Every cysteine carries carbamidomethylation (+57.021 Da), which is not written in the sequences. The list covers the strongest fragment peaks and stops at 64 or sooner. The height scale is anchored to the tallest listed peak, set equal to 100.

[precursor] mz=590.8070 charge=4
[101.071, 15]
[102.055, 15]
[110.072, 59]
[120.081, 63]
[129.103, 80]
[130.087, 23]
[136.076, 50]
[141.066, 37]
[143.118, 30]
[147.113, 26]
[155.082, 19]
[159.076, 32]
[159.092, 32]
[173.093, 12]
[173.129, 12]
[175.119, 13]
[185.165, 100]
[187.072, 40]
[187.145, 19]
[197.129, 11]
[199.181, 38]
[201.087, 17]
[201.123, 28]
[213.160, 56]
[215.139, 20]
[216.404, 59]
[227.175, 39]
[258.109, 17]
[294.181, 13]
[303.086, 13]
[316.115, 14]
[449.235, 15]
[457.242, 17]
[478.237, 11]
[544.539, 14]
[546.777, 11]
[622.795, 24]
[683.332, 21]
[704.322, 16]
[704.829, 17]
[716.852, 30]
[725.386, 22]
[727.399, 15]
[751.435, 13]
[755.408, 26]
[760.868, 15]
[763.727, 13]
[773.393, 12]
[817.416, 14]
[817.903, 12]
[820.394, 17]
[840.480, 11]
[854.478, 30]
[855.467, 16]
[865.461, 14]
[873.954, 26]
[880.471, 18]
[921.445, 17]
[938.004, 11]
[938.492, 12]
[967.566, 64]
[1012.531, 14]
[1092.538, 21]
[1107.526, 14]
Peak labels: 147.113 y_1 +K, 449.235 y_4 +SSQ, 683.332 y_6 +SF, 820.394 y_7 +H, 921.445 y_8 +T, 1107.526 y_9 +W, 622.795 y_10^2+ +H, 704.322 y_11^2+ +Y, 760.868 y_12^2+ +L, 817.416 y_13^2+ +I, 873.954 y_14^2+ +L, 938.004 y_15^2+ +K, 725.386 y_18^3+ +AEV, 763.727 y_19^3+ +D, 187.072 b_2 +AD, 258.109 b_3 +A, 727.399 b_7, 840.480 b_8 +I, 129.103 y_1-H2O, 130.087 y_1-NH3, 173.093 y_3-NH3^2+, 159.076 a_2, 316.115 int. DAE, 101.071 immonium Q, 102.055 immonium E, 110.072 immonium H, 120.081 immonium F, 136.076 immonium Y, 159.092 immonium W, 704.829 y_11^2+ 13C
Leading candidate: ADAEVKLILYHWTHSFSSQK
Estimated probability: 99%
PTMs: none; Elemental formula: C109H162N28O31; Calculated mass: 2359.1961 Da; Precursor mass error: +1.2 ppm; Matched intensity: 47%; Cleavages seen: 15 of 19; Precursor neutral mass: 2359.199 Da

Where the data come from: In terms of species, the sample is from Homo sapiens. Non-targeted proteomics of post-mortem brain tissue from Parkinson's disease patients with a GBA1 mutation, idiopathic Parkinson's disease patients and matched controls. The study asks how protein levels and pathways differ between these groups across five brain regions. Sample conditions: material: brain tissue; clinical group: idiopathic Parkinson's disease. Cleavage enzyme: trypsin. Fragmentation: HCD; instrument: Q Exactive HF.